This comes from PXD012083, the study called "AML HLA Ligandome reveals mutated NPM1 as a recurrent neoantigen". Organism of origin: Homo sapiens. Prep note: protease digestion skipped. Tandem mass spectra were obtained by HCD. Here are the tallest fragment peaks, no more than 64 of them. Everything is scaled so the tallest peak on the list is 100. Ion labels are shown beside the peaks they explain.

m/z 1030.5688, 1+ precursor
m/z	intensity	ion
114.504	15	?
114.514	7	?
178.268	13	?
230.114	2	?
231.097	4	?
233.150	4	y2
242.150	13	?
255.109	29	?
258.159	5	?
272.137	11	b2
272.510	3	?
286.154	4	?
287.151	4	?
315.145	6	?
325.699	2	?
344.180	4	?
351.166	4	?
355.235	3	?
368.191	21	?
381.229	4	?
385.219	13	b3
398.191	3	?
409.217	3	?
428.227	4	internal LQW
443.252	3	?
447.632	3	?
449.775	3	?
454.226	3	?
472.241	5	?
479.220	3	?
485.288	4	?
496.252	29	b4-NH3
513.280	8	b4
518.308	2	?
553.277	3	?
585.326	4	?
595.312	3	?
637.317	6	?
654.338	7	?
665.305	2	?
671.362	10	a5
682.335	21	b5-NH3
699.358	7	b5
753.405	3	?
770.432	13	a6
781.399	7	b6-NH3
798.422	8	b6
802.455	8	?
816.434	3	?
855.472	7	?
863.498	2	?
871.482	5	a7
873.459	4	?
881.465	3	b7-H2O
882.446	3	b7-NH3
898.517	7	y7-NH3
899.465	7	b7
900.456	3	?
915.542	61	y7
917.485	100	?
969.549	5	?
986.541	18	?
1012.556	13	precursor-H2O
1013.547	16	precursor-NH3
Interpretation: DRLQWVTI - confident
PTMs: none | Precursor error: +0.8 ppm | Matched intensity: 41% | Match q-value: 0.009 | Protein match: Sorting nexin-17 (SNX17, Q15036) | Residues: 357-364 | Stretches of unproven order: none